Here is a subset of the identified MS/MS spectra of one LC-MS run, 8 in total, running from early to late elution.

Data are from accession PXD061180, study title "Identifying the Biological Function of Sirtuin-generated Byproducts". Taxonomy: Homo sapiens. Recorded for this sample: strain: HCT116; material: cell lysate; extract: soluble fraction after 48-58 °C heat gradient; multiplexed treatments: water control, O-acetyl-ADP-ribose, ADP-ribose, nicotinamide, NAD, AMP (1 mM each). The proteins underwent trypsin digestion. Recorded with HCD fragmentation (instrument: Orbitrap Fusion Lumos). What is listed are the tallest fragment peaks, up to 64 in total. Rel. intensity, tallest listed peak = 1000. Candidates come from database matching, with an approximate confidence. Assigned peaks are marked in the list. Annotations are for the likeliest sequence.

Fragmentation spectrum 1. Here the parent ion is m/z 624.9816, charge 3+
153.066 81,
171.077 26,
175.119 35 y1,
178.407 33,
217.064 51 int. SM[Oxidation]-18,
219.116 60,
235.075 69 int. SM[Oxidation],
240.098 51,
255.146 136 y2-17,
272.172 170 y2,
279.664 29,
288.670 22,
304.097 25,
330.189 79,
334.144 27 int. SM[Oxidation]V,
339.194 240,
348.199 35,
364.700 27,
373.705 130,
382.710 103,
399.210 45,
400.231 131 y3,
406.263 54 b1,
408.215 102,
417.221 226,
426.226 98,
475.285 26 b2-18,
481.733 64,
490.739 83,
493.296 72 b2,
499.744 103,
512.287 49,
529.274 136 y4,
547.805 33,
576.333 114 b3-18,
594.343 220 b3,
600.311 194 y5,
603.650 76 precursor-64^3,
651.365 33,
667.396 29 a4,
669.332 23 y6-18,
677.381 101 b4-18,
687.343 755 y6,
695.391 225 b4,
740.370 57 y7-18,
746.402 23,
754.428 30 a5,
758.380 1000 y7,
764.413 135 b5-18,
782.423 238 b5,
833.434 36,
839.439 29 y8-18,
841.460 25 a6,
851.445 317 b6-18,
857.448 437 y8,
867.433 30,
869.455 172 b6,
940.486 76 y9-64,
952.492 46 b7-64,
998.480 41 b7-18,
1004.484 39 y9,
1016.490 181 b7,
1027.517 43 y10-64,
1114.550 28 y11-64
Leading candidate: [TMTpro]-TSTTSSM[Oxidation]VASAEQPR
Confidence in the match: 0.99
Other candidates: none
Precursor error: +0.5 ppm
Cleavages seen: 14 of 14

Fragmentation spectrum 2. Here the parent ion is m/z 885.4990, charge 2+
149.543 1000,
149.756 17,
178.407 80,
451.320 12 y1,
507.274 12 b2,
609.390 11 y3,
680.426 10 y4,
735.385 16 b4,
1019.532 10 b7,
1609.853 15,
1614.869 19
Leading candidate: [TMTpro]-SDIDVNAAASAK[TMTpro]
Confidence in the match: 0.90
Other candidates: none
Precursor error: +1.0 ppm
Cleavages seen: 6 of 11
Source protein: CLIP-associating protein 1 (CLASP1, Q7Z460)
Taxon: Homo sapiens

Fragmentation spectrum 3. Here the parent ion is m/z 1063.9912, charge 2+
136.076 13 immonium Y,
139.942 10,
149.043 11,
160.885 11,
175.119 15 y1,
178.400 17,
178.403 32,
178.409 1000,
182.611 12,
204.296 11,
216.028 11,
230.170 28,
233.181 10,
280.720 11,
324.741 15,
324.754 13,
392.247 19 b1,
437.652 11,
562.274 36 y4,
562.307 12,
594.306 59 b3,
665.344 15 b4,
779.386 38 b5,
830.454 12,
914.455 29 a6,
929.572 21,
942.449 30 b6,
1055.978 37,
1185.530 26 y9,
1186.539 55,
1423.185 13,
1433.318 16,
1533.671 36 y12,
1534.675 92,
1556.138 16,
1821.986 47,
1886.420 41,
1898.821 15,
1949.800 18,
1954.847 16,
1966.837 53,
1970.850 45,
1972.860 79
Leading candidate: [TMTpro]-SSDANYPAYYESWNR
Confidence in the match: 0.90
Other candidates: none
Precursor error: +0.6 ppm
Cleavages seen: 7 of 14
Source protein: Histone-lysine N-methyltransferase SETD1A (SETD1A, O15047)
Taxon: Homo sapiens

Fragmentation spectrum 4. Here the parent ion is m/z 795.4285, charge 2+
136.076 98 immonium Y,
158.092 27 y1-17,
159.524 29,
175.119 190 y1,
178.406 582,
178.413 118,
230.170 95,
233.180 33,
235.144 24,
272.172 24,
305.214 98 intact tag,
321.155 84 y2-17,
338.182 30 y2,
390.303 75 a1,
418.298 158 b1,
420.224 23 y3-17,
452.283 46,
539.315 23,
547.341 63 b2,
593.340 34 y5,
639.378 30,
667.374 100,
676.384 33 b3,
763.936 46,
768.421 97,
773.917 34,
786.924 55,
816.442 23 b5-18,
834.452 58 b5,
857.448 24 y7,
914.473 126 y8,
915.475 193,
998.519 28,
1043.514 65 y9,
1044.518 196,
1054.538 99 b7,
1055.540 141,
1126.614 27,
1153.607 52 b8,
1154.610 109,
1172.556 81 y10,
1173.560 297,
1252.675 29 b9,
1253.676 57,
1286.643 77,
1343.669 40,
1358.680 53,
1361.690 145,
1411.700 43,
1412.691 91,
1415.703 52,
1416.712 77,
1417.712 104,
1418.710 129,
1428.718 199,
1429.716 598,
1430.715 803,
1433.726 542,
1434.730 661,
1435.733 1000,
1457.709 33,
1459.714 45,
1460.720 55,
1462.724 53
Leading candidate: [TMTpro]-IEEGTYGVVYR
Confidence in the match: 0.99
Other candidates: none
Precursor error: +0.2 ppm
Cleavages seen: 10 of 10

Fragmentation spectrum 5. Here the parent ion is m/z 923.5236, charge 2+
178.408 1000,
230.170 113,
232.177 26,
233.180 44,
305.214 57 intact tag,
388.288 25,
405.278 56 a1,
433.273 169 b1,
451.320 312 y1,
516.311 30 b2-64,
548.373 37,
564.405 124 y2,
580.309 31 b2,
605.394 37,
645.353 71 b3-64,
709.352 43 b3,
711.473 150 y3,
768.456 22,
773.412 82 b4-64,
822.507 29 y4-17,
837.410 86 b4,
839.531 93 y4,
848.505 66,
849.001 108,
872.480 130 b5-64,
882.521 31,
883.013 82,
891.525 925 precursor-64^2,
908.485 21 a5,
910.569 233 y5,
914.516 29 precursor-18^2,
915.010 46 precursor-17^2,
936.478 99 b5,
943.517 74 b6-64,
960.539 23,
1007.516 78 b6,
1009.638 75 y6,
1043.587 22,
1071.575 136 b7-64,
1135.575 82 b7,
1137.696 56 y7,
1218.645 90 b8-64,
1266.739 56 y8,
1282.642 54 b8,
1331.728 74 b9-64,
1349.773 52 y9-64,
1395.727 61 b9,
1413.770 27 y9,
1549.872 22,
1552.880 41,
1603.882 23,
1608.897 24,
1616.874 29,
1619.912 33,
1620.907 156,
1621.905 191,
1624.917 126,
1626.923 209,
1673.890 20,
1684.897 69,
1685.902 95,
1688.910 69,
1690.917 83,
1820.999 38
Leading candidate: [TMTpro]-QM[Oxidation]EQVAQFLK[TMTpro]
Confidence in the match: 0.99
Other candidates: none
Precursor error: +0.6 ppm
Cleavages seen: 9 of 9
Source protein: Transgelin (TAGLN, Q01995)
Taxon: Homo sapiens

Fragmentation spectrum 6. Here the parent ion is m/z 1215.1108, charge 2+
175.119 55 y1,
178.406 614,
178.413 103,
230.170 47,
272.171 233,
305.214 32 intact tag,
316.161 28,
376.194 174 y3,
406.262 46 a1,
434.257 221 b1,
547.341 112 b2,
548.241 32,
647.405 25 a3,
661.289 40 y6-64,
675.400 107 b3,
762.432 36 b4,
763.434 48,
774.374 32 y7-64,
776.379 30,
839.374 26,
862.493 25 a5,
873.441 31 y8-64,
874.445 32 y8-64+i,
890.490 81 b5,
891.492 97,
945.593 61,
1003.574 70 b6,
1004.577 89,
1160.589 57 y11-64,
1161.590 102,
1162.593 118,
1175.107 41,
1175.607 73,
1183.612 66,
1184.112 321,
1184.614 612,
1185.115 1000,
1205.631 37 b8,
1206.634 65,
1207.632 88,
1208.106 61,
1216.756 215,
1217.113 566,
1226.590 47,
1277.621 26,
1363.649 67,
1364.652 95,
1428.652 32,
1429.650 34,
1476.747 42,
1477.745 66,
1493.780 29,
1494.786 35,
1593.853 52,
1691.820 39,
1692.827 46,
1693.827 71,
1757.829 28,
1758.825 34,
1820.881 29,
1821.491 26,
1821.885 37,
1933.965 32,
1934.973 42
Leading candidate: [TMTpro]-ELQSQISDTSVVLSM[Oxidation]DNSR
Confidence in the match: 0.90
Other candidates: none
Precursor error: -0.2 ppm
Cleavages seen: 9 of 18

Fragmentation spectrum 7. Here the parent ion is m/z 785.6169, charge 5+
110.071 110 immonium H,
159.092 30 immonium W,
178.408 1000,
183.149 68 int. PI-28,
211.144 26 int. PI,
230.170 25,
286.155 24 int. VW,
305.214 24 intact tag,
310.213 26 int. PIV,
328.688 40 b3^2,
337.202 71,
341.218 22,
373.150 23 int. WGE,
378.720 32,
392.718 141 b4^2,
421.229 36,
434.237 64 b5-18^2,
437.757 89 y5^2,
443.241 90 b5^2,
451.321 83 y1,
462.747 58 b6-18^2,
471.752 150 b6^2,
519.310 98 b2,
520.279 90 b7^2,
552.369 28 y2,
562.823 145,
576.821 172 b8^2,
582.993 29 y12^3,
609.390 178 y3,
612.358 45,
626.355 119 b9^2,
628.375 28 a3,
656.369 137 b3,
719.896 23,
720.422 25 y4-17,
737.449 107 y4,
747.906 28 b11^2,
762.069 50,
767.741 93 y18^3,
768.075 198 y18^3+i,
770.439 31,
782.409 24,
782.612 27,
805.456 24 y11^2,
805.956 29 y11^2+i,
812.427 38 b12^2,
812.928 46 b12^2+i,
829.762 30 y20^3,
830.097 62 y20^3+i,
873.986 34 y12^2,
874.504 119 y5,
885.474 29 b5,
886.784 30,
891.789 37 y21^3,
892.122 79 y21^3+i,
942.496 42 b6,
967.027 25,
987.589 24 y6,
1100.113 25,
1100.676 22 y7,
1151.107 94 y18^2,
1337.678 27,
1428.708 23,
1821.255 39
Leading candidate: [TMTpro]-VDHQTGPIVWGEPGTNGQHAFYQLIHQGTK[TMTpro]
Confidence in the match: 0.99
Other candidates: none
Precursor error: +3.0 ppm
Cleavages seen: 20 of 29
Source protein: Glucose-6-phosphate isomerase (GPI, P06744)
Taxon: Homo sapiens

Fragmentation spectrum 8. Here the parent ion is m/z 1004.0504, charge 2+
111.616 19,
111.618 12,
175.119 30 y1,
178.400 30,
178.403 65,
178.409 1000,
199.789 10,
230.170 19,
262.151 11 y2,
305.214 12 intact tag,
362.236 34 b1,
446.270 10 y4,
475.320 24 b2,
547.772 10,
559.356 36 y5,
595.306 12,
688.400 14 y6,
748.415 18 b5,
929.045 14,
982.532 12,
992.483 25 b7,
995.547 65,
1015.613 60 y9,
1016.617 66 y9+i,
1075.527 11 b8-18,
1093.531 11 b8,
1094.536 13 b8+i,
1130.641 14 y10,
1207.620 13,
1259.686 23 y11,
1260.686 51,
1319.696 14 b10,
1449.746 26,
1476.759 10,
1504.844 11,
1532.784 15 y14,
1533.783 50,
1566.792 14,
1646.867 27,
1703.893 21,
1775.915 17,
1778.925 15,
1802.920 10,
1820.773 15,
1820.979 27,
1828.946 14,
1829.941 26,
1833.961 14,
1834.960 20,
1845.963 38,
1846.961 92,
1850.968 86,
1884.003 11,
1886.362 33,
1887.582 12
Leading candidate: [TMTpro]-GLGTDEDTLIEILASR
Confidence in the match: 0.99
Other candidates: none
Precursor error: +0.3 ppm
Cleavages seen: 11 of 15
Source protein: Annexin A1 (ANXA1, P04083)
Taxon: Homo sapiens